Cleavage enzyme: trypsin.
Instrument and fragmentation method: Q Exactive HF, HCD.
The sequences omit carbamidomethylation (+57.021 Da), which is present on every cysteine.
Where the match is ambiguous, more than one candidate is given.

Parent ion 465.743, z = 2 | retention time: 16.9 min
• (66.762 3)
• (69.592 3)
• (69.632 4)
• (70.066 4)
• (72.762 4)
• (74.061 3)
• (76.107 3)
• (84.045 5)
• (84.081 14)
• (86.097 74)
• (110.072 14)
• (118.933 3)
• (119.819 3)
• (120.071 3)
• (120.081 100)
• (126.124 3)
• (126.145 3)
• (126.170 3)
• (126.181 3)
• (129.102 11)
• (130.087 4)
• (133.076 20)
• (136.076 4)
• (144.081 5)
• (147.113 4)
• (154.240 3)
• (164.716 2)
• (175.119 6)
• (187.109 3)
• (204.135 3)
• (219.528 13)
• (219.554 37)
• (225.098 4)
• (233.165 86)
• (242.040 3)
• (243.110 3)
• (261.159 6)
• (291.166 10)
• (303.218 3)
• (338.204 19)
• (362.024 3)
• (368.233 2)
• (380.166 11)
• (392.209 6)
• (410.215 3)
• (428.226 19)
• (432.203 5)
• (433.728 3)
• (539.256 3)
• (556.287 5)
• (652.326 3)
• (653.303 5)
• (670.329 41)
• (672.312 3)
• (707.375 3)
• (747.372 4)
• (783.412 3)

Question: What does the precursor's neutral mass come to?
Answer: A neutral mass of 929.471 Da follows from (m/z − 1.00728) × 2.

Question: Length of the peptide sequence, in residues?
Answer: 8 residues in total.

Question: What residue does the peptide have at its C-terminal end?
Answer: K, lysine.

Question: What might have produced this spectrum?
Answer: FINQHSGK (secure)

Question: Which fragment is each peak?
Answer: 84.05 -> immonium Q-NH3, 84.08 -> immonium K-NH3, 86.10 -> immonium L/I, 110.07 -> immonium H, 120.08 -> immonium F, 129.10 -> y1-H2O, 130.09 -> y1-NH3, 147.11 -> y1, 187.11 -> y2-NH3, 204.14 -> y2, 225.10 -> int(HS), 233.17 -> a2, 243.11 -> int(NQ), 261.16 -> b2, 291.17 -> y3, 380.17 -> int(NQH), 392.21 -> y7++, 410.22 -> y4-H2O, 428.23 -> y4, 539.26 -> y5-NH3, 556.29 -> y5, 652.33 -> y6-H2O, 653.30 -> y6-NH3, 670.33 -> y6, 783.41 -> y7

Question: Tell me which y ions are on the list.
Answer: y1, y2, y3, y4, y5, y6 and y7.